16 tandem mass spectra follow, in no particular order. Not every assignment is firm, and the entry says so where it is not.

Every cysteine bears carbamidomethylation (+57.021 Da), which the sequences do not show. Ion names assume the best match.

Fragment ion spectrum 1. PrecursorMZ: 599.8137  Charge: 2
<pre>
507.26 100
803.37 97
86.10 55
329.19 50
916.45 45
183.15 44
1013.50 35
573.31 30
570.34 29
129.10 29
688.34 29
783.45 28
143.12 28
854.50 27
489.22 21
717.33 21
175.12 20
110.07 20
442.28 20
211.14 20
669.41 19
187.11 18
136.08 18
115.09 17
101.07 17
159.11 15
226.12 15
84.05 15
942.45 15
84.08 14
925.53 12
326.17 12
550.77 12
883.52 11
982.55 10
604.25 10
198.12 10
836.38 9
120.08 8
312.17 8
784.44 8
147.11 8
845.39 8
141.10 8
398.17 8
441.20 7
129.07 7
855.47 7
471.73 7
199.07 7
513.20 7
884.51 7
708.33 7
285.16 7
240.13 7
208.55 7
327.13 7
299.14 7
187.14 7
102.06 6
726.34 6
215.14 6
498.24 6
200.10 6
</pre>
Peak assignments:
84.05 → immonium E-H2O
86.10 → immonium L/I
102.06 → immonium E
175.12 → y(1)
199.07 → b(2)-NH3
312.17 → y(3)-NH3
327.13 → b(4)-NH3
329.19 → y(3)
398.17 → b(5)-NH3
442.28 → y(4)
855.47 → y(8)
Proposed sequence: TNGAANVELPGR
How sure: fairly confident
Mods: none; Precursor mass error: +2.2 ppm; Bond coverage: 4 of 11; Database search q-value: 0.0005; Measured neutral mass: 1197.613 Da

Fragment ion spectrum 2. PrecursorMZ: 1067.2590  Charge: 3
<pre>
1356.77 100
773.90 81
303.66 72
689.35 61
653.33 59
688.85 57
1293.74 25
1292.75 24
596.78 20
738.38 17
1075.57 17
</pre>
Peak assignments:
596.78 → b(12) 2+
653.33 → b(13) 2+
688.85 → b(14) 2+
689.35 → b(14) 2+ M+1
738.38 → b(15) 2+
773.90 → b(16) 2+
1356.77 → y(13)
Proposed sequence: DENGRPANPIAGIAVALLAPIAGALIQM[Oxidation]AISR
How sure: tentative
Measured neutral mass: 3198.755 Da

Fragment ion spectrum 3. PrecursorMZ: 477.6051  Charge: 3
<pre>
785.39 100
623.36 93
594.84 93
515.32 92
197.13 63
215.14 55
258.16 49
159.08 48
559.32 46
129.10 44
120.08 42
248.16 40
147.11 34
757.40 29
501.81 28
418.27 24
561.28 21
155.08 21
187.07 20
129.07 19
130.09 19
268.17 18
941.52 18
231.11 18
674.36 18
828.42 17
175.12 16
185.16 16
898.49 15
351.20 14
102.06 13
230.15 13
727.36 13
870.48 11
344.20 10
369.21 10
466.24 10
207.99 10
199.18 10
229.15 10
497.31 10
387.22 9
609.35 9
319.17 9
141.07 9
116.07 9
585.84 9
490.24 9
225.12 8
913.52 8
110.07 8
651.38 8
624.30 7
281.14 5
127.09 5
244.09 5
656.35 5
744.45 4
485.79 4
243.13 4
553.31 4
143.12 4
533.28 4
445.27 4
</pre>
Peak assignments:
102.06 → a(1)
116.07 → y(2)-NH3 2+
120.08 → immonium F
127.09 → int PG-CO
129.10 → y(1)-H2O
130.09 → y(1)-NH3
147.11 → y(1)
155.08 → int PG
159.08 → int GE-CO
187.07 → int GE
215.14 → a(2)
225.12 → b(2)-H2O
230.15 → y(2)-H2O
243.13 → b(2)
248.16 → y(2)
258.16 → y(5) 2+
268.17 → int IPG
369.21 → int PGLT
418.27 → y(4)
485.79 → y(9) 2+
490.24 → int FRGE
497.31 → y(5)-H2O
515.32 → y(5)
559.32 → y(10) 2+
585.84 → y(11)-H2O 2+
594.84 → y(11) 2+
651.38 → y(12) 2+
656.35 → b(6)-H2O
674.36 → b(6)
785.39 → b(7)-H2O
Proposed sequence: EIAFRGEIPGLTK
How sure: confident
Mods: none; Precursor mass error: +0.4 ppm; Bond coverage: 9 of 12; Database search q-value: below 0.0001; Measured neutral mass: 1429.793 Da

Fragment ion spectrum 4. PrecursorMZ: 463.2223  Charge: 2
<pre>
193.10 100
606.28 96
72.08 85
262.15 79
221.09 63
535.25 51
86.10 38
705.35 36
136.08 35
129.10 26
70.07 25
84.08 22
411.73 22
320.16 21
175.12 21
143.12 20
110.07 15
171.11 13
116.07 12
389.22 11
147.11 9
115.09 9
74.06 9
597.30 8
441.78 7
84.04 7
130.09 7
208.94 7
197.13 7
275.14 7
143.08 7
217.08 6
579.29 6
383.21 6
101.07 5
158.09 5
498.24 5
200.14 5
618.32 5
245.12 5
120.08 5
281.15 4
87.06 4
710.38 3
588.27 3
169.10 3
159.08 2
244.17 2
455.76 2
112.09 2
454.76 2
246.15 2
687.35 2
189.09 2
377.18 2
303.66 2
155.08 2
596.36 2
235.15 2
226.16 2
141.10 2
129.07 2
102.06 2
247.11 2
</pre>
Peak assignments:
72.08 → immonium V
112.09 → immonium R-NH3
115.09 → int AA-CO
136.08 → immonium Y
143.08 → int AA
143.12 → int VA-CO
158.09 → y(1)-NH3
159.08 → int AS
171.11 → int VA
175.12 → y(1)
193.10 → a(2)
221.09 → b(2)
245.12 → y(2)-NH3
262.15 → y(2)
320.16 → b(3)
377.18 → y(3)
535.25 → y(5)
588.27 → y(6)-H2O
606.28 → y(6)
705.35 → y(7)
Proposed sequence: GYVAASDSR
How sure: confident
Mods: none; Precursor mass error: -0.1 ppm; Bond coverage: 6 of 8; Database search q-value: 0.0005; Measured neutral mass: 924.430 Da

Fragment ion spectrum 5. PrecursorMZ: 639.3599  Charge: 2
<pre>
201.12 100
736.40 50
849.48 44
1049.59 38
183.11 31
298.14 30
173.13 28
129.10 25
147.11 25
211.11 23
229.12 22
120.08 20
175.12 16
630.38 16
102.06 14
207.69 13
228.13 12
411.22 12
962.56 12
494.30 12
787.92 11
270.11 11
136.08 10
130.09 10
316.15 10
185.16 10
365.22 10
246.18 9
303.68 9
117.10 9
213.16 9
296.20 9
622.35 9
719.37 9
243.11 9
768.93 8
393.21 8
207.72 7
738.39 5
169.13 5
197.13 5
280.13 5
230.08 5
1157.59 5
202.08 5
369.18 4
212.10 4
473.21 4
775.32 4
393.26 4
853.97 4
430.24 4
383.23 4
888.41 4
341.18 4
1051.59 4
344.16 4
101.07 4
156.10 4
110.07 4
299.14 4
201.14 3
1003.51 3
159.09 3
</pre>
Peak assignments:
101.07 → immonium Q
102.06 → a(1)
120.08 → immonium F
129.10 → y(1)-H2O
130.09 → y(1)-NH3
147.11 → y(1)
201.12 → a(2)
211.11 → b(2)-H2O
228.13 → int LN
229.12 → b(2)
243.11 → int NQ
246.18 → y(2)
298.14 → b(3)-H2O
316.15 → b(3)
344.16 → int NQT
393.26 → y(3)
411.22 → b(4)-H2O
494.30 → y(4)
622.35 → y(5)
719.37 → y(6)-NH3
736.40 → y(6)
849.48 → y(7)
962.56 → y(8)
1049.59 → y(9)
Proposed sequence: EVSLLNQTFVK
How sure: confident
Mods: none; Precursor mass error: +2.0 ppm; Bond coverage: 9 of 10; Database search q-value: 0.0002; Measured neutral mass: 1276.705 Da

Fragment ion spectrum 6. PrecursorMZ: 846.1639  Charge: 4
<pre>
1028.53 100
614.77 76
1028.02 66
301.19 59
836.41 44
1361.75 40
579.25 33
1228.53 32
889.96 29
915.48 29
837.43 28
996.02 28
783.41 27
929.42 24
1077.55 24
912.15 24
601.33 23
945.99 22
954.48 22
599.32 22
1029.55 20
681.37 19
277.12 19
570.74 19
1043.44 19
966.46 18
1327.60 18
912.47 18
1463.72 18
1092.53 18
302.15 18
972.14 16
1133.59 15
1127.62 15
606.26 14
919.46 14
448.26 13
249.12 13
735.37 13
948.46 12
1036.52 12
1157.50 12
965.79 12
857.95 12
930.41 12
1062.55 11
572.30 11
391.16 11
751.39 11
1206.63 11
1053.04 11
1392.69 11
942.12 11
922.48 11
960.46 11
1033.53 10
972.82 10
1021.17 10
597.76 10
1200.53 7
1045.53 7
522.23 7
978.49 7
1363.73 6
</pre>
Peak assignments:
249.12 → int FE-CO
277.12 → int FE
391.16 → int FEN
522.23 → b(9) 2+
570.74 → b(10)-NH3 2+
579.25 → b(10) 2+
601.33 → y(5)
606.26 → b(11)-NH3 2+
614.77 → b(11) 2+
681.37 → y(11) 2+
783.41 → y(13) 2+
889.96 → y(15) 2+
915.48 → y(7)
922.48 → y(16)-CH4SO 2+
929.42 → b(8)
954.48 → y(16) 2+
996.02 → y(17)-CH4SO 2+
1028.02 → y(17) 2+
1043.44 → b(9)
1077.55 → y(18) 2+
1127.62 → y(9)
1157.50 → b(10)
1228.53 → b(11)
1327.60 → b(12)
1361.75 → y(11)
Proposed sequence: DDTRPTGWNNAVFENVGM[Oxidation]PHVLWQLQGQR
How sure: fairly confident
Mods: oxidation on M18; Precursor mass error: +4.6 ppm; Bond coverage: 12 of 28; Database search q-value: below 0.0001; Measured neutral mass: 3380.626 Da

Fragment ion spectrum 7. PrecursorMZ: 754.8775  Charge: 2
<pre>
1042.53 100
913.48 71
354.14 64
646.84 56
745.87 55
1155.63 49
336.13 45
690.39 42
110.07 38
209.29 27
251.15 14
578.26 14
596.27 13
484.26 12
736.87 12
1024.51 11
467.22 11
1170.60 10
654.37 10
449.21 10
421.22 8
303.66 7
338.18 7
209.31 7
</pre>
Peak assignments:
110.07 → immonium H
251.15 → int HL
336.13 → b(3)-H2O
338.18 → int SHL
354.14 → b(3)
449.21 → b(4)-H2O
467.22 → b(4)
484.26 → y(4)
578.26 → b(5)-H2O
596.27 → b(5)
646.84 → y(12) 2+
654.37 → y(6)
745.87 → precursor-H2O 2+
913.48 → y(9)
1024.51 → y(10)-H2O
1042.53 → y(10)
Proposed sequence: ESHLEGTTGIAHTR
How sure: fairly confident
Mods: none; Precursor mass error: +1.7 ppm; Bond coverage: 6 of 13; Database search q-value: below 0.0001; Measured neutral mass: 1507.740 Da

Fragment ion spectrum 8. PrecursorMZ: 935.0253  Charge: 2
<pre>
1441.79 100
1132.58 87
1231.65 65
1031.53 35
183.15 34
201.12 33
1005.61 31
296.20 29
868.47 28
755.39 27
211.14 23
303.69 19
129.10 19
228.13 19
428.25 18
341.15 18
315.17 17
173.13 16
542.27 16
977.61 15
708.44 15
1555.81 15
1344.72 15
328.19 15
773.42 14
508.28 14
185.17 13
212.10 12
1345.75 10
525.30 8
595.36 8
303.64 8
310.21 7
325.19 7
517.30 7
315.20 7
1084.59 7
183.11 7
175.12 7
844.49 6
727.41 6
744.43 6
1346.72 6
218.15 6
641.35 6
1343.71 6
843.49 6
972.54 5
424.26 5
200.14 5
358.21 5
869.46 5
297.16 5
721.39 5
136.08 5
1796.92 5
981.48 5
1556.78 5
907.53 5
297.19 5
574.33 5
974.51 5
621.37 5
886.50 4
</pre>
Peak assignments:
136.08 → immonium Y
173.13 → a(2)
183.11 → b(2)-H2O
183.15 → int PI-CO
200.14 → int LN-CO
201.12 → b(2)
211.14 → int PI
212.10 → int NP
228.13 → int LN
296.20 → b(3)-H2O
297.16 → int SLN-H2O
310.21 → int PIV
315.17 → int SLN
325.19 → int LNP
424.26 → int NPIV
428.25 → b(4)
508.28 → b(5)-NH3
525.30 → b(5)
542.27 → y(4)
574.33 → int PIVTY
621.37 → b(6)-NH3
641.35 → y(5)
721.39 → y(12) 2+
755.39 → y(6)
868.47 → y(7)
869.46 → y(15)-H2O 2+
1031.53 → y(8)
1132.58 → y(9)
1231.65 → y(10)
1344.72 → y(11)
1441.79 → y(12)
1555.81 → y(13)
Proposed sequence: ISLNPIVTYLNVGYRF
How sure: confident
Mods: none; Precursor mass error: +8.8 ppm; Bond coverage: 11 of 15; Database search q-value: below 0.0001; Measured neutral mass: 1868.036 Da

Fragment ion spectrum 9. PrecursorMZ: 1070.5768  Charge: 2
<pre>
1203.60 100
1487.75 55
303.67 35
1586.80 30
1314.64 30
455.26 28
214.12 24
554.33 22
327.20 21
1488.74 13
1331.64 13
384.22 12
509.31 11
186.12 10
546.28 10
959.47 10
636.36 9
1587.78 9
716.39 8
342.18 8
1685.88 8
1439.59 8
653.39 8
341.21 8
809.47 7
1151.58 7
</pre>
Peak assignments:
186.12 → a(2)
214.12 → b(2)
327.20 → b(3)
341.21 → int VIGA
384.22 → b(4)
455.26 → b(5)
546.28 → y(6)
554.33 → b(6)
636.36 → b(7)-NH3
653.39 → b(7)
716.39 → y(8)
959.47 → y(11)
1203.60 → y(13)
1314.64 → y(14)-NH3
1331.64 → y(14)
1487.75 → y(16)
1586.80 → y(17)
1685.88 → y(18)
Proposed sequence: NVIGAVVGVQPFGGEGLSGTGPK
How sure: confident
Mods: none; Precursor mass error: +3.1 ppm; Bond coverage: 11 of 22; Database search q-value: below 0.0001; Measured neutral mass: 2139.139 Da

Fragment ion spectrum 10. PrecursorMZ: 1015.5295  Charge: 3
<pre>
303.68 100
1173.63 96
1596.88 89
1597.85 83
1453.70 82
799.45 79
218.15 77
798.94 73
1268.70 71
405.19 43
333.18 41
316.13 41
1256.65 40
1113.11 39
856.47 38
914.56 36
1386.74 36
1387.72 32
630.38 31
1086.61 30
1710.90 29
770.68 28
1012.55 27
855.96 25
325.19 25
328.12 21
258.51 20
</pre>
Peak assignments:
218.15 → y(2)
316.13 → int WE
333.18 → y(3)
405.19 → b(3)
630.38 → y(6)
798.94 → y(16) 2+
799.45 → y(16) 2+ M+1
855.96 → y(17) 2+
856.47 → y(17) 2+ M+1
914.56 → y(9)
1012.55 → y(20) 2+
1086.61 → y(11)
1173.63 → y(12)
1386.74 → y(14)
1596.88 → y(16)
1710.90 → y(17)
Proposed sequence: AFWETDASLAEINPLNVSGDGKVIALDAK
How sure: fairly confident
Mods: none; Precursor mass error: +5.4 ppm; Bond coverage: 11 of 28; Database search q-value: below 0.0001; Measured neutral mass: 3043.567 Da

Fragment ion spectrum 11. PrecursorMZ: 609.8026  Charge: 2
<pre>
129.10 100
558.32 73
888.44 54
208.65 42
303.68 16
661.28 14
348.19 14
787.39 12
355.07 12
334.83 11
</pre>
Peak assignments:
129.10 → y(1)-H2O
348.19 → y(4)
558.32 → y(6)
661.28 → b(6)
787.39 → y(8)
888.44 → y(9)
Proposed sequence: DSKTNDPIGGSK
How sure: fairly confident
Mods: none; Precursor mass error: +1.5 ppm; Bond coverage: 4 of 11; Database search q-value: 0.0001; Measured neutral mass: 1217.591 Da

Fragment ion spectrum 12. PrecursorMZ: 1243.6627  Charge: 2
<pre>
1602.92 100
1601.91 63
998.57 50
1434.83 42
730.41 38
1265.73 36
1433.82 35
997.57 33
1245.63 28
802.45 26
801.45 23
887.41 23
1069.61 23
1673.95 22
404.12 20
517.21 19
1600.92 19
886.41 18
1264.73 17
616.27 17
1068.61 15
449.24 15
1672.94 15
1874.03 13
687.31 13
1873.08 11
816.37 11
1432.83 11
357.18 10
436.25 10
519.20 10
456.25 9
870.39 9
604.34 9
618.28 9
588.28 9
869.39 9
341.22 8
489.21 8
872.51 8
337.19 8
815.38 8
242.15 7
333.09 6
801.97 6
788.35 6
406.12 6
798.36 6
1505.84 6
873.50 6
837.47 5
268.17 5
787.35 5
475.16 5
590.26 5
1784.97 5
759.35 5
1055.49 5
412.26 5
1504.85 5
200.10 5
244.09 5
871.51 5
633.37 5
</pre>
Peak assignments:
333.09 → b(3)
404.12 → b(4)
489.21 → a(5)
517.21 → b(5)
588.28 → a(6)
616.27 → b(6)
687.31 → b(7)
798.36 → b(8)-NH3
815.38 → b(8)
869.39 → b(9)-NH3
886.41 → b(9)
1068.61 → y(22)-H2O 2+
1600.92 → y(16)
Proposed sequence: CDGALVAQAPQPPVAPVAPAITSQK
How sure: fairly confident
Mods: only the fixed ones; Precursor mass error: +4.4 ppm; Bond coverage: 7 of 24; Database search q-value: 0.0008; Measured neutral mass: 2485.311 Da

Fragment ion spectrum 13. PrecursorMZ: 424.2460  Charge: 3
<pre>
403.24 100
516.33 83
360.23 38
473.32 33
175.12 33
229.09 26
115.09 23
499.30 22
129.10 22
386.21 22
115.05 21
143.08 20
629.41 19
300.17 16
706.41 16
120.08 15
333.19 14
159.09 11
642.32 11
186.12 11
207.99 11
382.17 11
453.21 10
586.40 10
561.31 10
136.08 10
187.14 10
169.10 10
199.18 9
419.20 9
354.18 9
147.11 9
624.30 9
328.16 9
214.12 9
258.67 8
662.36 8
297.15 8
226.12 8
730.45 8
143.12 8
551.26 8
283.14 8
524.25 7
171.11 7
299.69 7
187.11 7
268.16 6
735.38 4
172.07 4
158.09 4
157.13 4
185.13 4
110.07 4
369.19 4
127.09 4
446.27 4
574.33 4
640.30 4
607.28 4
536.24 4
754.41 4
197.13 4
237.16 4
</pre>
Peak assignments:
115.05 → b(2)
158.09 → y(1)-NH3
175.12 → y(1)
229.09 → b(3)
237.16 → y(4) 2+
300.17 → a(4)
328.16 → b(4)
360.23 → y(3)
473.32 → y(4)
586.40 → y(5)
Proposed sequence: GGNVNAATLIGKR
How sure: confident
Mods: none; Precursor mass error: +0.7 ppm; Bond coverage: 7 of 12; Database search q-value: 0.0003; Measured neutral mass: 1269.716 Da

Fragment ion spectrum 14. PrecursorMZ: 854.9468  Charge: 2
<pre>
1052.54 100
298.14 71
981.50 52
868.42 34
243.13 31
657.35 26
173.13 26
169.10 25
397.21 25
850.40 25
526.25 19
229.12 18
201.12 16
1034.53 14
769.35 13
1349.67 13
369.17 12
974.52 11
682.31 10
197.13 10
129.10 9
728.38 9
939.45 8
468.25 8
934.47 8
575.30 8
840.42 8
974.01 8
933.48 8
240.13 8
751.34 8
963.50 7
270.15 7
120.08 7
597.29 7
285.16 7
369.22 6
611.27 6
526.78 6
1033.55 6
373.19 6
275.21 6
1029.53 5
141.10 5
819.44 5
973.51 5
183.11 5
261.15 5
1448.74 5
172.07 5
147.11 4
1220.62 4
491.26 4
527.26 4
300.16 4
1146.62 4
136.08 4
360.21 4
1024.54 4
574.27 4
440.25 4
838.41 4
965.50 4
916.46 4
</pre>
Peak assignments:
141.10 → int AP-CO
169.10 → int AP
197.13 → b(2)-H2O
201.12 → int EV-CO
229.12 → int EV
240.13 → int APA
243.13 → y(2)-H2O
261.15 → y(2)
298.14 → int PAE
300.16 → int AEV
360.21 → y(3)
397.21 → int PAEV
491.26 → b(10) 2+
526.25 → int PAEVE
526.78 → b(11) 2+
575.30 → b(12) 2+
611.27 → b(6)
657.35 → y(6)
682.31 → b(7)
728.38 → y(7)
751.34 → b(8)-H2O
769.35 → b(8)
840.42 → a(9)
850.40 → b(9)-H2O
868.42 → b(9)
963.50 → b(10)-H2O
981.50 → b(10)
1024.54 → a(11)
1034.53 → b(11)-H2O
1052.54 → b(11)
1220.62 → b(13)
1349.67 → b(14)
1448.74 → b(15)
Proposed sequence: LTGSHDASVIAPAEVEL
How sure: confident
Mods: none; Precursor mass error: +6.5 ppm; Bond coverage: 10 of 16; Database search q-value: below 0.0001; Measured neutral mass: 1707.879 Da

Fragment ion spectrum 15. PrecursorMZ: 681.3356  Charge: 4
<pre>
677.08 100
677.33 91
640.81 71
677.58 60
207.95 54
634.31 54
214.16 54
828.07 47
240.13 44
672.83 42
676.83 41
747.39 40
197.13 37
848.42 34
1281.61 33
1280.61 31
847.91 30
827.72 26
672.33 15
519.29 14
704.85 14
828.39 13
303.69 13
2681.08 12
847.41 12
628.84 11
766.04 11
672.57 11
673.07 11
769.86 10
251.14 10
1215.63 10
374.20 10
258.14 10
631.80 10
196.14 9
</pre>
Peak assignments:
214.16 → a(2)
240.13 → int EK-H2O
251.14 → y(4)-H2O 2+
258.14 → int EK
374.20 → y(6) 2+
519.29 → y(4)
631.80 → y(11)-H2O 2+
634.31 → y(5)
640.81 → y(11) 2+
676.83 → precursor-H2O 4+
677.08 → precursor-NH3 4+
677.33 → precursor-NH3 4+ M+1
677.58 → precursor-NH3 4+ M+2
704.85 → y(12) 2+
747.39 → y(6)
827.72 → y(23) 3+
847.41 → b(17)-H2O 2+
847.91 → b(17)-NH3 2+
1280.61 → y(11)
1281.61 → y(11) M+1
Proposed sequence: QIGEEKADGTGVEKPGDYTLDEKSR
How sure: fairly confident
Mods: none; Precursor mass error: +1.5 ppm; Bond coverage: 6 of 24; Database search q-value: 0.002; Measured neutral mass: 2721.313 Da

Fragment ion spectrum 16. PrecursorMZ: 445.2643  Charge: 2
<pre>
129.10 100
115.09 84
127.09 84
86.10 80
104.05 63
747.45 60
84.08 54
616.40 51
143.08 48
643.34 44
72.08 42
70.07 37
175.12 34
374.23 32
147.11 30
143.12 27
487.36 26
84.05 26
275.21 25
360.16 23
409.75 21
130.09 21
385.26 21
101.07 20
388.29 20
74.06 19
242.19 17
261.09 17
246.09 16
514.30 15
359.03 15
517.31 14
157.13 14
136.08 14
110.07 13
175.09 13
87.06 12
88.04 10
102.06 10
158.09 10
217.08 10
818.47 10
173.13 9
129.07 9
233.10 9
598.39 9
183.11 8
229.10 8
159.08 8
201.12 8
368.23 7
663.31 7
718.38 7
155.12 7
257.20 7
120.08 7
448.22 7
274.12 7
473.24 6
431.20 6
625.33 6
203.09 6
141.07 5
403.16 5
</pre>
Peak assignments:
72.08 → immonium V
84.05 → immonium E-H2O
84.08 → immonium K-NH3
86.10 → immonium L/I
102.06 → immonium E
104.05 → immonium M
115.09 → a(2)
129.10 → y(1)-H2O
130.09 → y(1)-NH3
143.08 → b(2)
147.11 → y(1)
175.09 → int AM-CO
203.09 → int AM
233.10 → int ME-CO
242.19 → int LK
257.20 → y(2)-H2O
261.09 → int ME
274.12 → b(3)
275.21 → y(2)
360.16 → int MEV
374.23 → y(6) 2+
388.29 → y(3)
403.16 → b(4)
409.75 → y(7) 2+
431.20 → int AMEV
473.24 → int MEVL
487.36 → y(4)
598.39 → y(5)-H2O
616.40 → y(5)
747.45 → y(6)
Proposed sequence: AAMEVLKK
How sure: confident
Mods: none; Precursor mass error: +4.2 ppm; Bond coverage: 7 of 7; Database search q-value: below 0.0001; Measured neutral mass: 888.514 Da

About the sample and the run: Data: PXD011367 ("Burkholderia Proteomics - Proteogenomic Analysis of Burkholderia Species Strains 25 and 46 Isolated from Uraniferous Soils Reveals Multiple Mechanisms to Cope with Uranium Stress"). Source species: Burkholderia sp. H5.7(2011). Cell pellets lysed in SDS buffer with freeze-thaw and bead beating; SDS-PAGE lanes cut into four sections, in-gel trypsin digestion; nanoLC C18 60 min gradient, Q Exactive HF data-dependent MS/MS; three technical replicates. Sample conditions: strain: SRS-46; genome: SAMN08567954; material: cells; treatment: uranyl nitrate; dose: 1000 µM uranium; time: 1 day; medium: 4 M medium with 0.04% yeast extract. The proteins underwent trypsin digestion.